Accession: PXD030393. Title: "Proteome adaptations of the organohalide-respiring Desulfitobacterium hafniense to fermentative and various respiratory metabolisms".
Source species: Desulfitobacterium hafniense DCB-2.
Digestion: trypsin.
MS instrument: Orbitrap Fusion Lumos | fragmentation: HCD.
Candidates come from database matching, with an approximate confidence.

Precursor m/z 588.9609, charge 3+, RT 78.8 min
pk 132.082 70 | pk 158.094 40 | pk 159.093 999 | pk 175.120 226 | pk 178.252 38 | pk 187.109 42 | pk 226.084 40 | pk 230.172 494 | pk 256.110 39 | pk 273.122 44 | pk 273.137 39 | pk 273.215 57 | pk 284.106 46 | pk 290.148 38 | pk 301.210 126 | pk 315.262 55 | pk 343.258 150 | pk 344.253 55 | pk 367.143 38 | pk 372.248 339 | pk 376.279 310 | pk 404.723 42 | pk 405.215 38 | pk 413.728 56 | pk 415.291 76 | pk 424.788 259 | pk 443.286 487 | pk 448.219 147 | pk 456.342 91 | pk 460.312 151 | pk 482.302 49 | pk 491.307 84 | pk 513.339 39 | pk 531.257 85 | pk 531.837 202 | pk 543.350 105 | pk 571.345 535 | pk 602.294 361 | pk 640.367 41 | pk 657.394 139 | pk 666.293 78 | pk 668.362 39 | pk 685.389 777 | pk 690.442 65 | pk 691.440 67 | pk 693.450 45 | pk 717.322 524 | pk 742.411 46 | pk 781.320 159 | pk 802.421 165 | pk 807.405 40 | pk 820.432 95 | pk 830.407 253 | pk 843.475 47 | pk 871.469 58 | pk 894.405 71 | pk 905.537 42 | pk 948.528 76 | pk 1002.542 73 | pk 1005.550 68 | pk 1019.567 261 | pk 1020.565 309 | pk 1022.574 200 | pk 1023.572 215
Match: [TMT6plex]-AAAQNWLDAM[Oxidation]GTDR (99%)
Mods: a TMT 6/10/11-plex tag on the N-terminus and oxidation on M10; Formula: C71[13C]4H118N21[15N]O25S; Theoretical neutral mass: 1763.8464 Da; Explained intensity: 63%; Backbone bonds with an ion: 11 of 13; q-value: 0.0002; Order not shown by the fragments: A9-M10, G11-T12
Fragment annotation: 159.093 [imm(W)], 685.389 [b5], 571.345 [b4], 717.322 [y7-CH4SO], 230.172 [cleaved tag], 443.286 [b3], 602.294 [y6-CH4SO], 372.248 [b2], 830.407 [y8-CH4SO], 175.120 [y1], 781.320 [y7], 448.219 [y4], 657.394 [a5], 301.210 [b1], 543.350 [a4], 531.257 [y5-CH4SO], 666.293 [y6], 415.291 [a3], 894.405 [y8], 871.469 [b6], 273.215 [a1], 344.253 [a2], 843.475 [a6], 273.122 [y2-NH3], 158.094 [y1-NH3], 668.362 [b5-NH3], 290.148 [y2]